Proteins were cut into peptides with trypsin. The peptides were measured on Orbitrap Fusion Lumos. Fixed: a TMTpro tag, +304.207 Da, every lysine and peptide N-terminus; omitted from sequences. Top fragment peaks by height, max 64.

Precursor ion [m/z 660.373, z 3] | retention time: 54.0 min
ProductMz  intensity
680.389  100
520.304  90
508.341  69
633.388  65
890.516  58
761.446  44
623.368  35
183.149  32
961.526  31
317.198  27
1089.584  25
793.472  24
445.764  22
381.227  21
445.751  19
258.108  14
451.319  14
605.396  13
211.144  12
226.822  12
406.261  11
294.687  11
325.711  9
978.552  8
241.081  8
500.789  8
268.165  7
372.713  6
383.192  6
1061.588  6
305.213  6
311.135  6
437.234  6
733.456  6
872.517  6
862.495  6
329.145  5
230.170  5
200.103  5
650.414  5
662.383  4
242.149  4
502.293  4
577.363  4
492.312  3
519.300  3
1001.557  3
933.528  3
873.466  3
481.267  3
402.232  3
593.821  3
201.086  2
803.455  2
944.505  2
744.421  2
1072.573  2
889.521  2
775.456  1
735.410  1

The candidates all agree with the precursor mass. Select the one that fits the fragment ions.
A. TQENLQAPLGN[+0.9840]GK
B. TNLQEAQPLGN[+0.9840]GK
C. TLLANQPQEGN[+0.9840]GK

TNLQEAQPLGN[+0.9840]GK (B). Series b and y, matched ions: 9 for A, 12 for B and 5 for C.

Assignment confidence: 99%
Annotation: 183.149 [internal PL-CO] | 200.103 [internal AQ] | 201.086 [internal EA] | 211.144 [internal PL] | 242.149 [internal LQ] | 258.108 [internal QE] | 268.165 [internal PLG] | 305.213 [intact tag] | 311.135 [internal QEA-H2O] | 329.145 [internal QEA] | 383.192 [internal PLGN[+0.9840]] | 406.261 [b1] | 445.764 [y6^2] | 451.319 [y1] | 492.312 [a2] | 502.293 [b2-H2O] | 508.341 [y2] | 520.304 [b2] | 605.396 [a3] | 623.368 [y3] | 633.388 [b3] | 662.383 [y4-H2O] | 680.389 [y4] | 733.456 [a4] | 744.421 [b4-NH3] | 761.446 [b4] | 793.472 [y5] | 873.466 [b5-NH3] | 933.528 [a6] | 944.505 [b6-NH3] | 961.526 [b6] | 1001.557 [y7-NH3] | 1061.588 [a7] | 1089.584 [b7]